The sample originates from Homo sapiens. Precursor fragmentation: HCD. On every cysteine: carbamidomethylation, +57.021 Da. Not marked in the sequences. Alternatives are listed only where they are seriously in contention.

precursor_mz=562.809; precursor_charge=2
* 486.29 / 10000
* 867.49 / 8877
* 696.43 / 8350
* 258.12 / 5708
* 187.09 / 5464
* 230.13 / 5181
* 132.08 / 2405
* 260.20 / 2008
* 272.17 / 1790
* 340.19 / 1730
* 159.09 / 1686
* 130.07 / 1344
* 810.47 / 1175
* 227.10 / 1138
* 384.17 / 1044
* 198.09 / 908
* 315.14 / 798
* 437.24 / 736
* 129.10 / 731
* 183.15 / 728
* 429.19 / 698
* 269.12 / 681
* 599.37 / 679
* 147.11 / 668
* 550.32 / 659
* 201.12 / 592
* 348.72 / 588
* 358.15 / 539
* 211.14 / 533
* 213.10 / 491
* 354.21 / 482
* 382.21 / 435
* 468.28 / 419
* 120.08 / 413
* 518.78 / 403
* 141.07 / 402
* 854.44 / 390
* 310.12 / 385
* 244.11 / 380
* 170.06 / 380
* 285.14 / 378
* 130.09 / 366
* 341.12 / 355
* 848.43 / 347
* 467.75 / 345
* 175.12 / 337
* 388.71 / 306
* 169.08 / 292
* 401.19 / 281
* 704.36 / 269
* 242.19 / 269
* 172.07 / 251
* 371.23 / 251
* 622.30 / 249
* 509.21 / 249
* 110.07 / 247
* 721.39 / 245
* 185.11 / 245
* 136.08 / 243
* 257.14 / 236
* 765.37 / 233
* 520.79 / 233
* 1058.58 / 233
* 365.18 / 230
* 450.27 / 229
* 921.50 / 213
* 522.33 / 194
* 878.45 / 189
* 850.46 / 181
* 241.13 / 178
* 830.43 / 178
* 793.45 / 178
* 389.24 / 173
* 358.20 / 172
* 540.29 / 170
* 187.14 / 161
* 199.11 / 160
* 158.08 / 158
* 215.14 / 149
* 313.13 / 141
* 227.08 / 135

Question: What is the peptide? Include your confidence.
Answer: {"AWGNPLPELK": "secure, 98%"}

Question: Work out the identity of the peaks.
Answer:
| m/z | ion |
|---|---|
| 129.10 | y1-H2O |
| 130.09 | y1-NH3 |
| 147.11 | y1 |
| 159.09 | imm. W |
| 172.07 | internal GN |
| 183.15 | internal PL-CO |
| 199.11 | internal PE-CO |
| 211.14 | internal PL |
| 227.10 | internal PE |
| 230.13 | a2 |
| 242.19 | y2-H2O |
| 244.11 | internal WG |
| 258.12 | b2 |
| 260.20 | y2 |
| 269.12 | internal GNP |
| 315.14 | b3 |
| 340.19 | internal LPE |
| 348.72 | y6(2+) |
| 358.15 | internal WGN |
| 371.23 | y3-H2O |
| 382.21 | internal GNPL |
| 389.24 | y3 |
| 401.19 | a4 |
| 429.19 | b4 |
| 437.24 | internal PLPE |
| 468.28 | y4-H2O |
| 486.29 | y4 |
| 509.21 | b5-NH3 |
| 518.78 | y9-NH3(2+) |
| 550.32 | internal PLPEL |
| 599.37 | y5 |
| 622.30 | b6-NH3 |
| 696.43 | y6 |
| 793.45 | y7-NH3 |
| 810.47 | y7 |
| 850.46 | y8-NH3 |
| 867.49 | y8 |

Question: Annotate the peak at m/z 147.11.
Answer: That's y1 at m/z 147.11, in other words the last residue (K), charge 1+.

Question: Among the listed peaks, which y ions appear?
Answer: y1, y2, y3, y4, y5, y6, y7 and y8.

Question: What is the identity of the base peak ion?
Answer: What appears at m/z 486.29 is y4, namely the last 4 residues (PELK), charge 1+.

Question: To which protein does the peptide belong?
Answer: Intercellular adhesion molecule 1 (ICAM1, P05362), residues 421 to 430.